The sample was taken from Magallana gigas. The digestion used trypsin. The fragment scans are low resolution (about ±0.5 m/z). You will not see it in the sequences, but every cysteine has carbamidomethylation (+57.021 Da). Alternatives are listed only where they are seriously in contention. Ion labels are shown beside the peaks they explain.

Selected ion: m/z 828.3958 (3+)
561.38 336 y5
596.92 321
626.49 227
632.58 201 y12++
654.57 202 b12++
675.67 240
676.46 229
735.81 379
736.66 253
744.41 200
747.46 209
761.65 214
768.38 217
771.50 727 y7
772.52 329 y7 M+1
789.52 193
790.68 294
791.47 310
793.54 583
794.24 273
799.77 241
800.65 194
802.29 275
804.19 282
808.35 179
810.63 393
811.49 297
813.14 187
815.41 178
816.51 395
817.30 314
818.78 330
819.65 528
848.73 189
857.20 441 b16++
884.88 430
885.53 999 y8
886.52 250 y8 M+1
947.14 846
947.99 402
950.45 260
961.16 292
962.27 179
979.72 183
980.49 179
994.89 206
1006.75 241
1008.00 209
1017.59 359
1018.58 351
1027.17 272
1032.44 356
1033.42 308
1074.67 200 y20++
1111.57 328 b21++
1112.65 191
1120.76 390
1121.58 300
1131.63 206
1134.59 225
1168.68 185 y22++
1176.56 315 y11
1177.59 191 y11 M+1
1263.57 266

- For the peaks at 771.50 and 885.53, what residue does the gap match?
  Difference 114.03, in line with asparagine (N) (residue mass 114.04).

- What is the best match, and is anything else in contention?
    FGMDLQEGKDVSGSFNPLEGLDK (near certain, 99%)

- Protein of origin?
  Endoplasmic reticulum-Golgi intermediate compartment protein 1 (A0A8W8J218), residues 154 to 176 (other genes whose proteins hold it: 1).

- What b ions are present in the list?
  b12, b16 and b21.

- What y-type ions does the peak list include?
  y5, y7, y8, y11, y12, y20 and y22.

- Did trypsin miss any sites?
  1 missed, following K9.